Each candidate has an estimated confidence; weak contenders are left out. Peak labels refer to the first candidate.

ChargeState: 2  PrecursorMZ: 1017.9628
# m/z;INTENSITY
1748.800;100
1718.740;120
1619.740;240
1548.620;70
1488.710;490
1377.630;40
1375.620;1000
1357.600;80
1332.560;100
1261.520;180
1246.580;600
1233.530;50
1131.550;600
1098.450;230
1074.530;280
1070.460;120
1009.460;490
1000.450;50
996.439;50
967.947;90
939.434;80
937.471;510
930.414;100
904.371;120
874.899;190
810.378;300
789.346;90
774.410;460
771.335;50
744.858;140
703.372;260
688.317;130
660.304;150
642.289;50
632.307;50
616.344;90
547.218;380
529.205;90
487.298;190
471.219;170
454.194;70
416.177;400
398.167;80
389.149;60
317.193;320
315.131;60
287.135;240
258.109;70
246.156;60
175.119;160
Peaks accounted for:
- 175.119: y1+ +R
- 246.156: y2+ +A
- 317.193: y3+ +A
- 487.298: y5+ +AV
- 616.344: y6+ +E
- 703.372: y7+ +S
- 774.410: y8+ +A
- 937.471: y9+ +Y
- 1074.530: y10+ +H
- 1131.550: y11+ +G
- 1246.580: y12+ +D
- 1375.620: y13+ +E
- 688.317: y13++
- 1488.710: y14+ +I
- 744.858: y14++
- 1619.740: y15+ +M
- 810.378: y15++
- 1748.800: y16+ +E
- 874.899: y16++
- 287.135: b3+ +TGQ
- 416.177: b4+ +E
- 547.218: b5+ +M
- 660.304: b6+ +I
- 789.346: b7+ +E
- 904.371: b8+ +D
- 1098.450: b10+ +GH
- 1261.520: b11+ +Y
- 1332.560: b12+ +A
- 1548.620: b14+ +SE
- 1718.740: b16+ +AV
- 1357.600: y13-H2O+
- 930.414: y17-NH3++
- 398.167: b4-H2O+
- 529.205: b5-H2O+
- 642.289: b6-H2O+
- 771.335: b7-H2O+
- 632.307: a6+
- 1070.460: a10+
- 1009.460: p-NH3++
- 258.109: QE internal
- 315.131: GQE internal
- 389.149: QEM internal
Peptide: TGQEMIEDGHYASEAVAAR
Confidence: 0.99
Modified residues: none
Formula: C84H131N25O32S
Theoretical neutral mass: 2033.9113 Da
Mass error: -0.1 ppm
Backbone bonds with an ion: 15 of 18
Species: Mus musculus
Precursor neutral mass: 2033.911 Da

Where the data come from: Taxonomy: Mus musculus. Conditions of this sample: material: brain. Proteins were subjected to digestion with trypsin. Instrument = Q Exactive.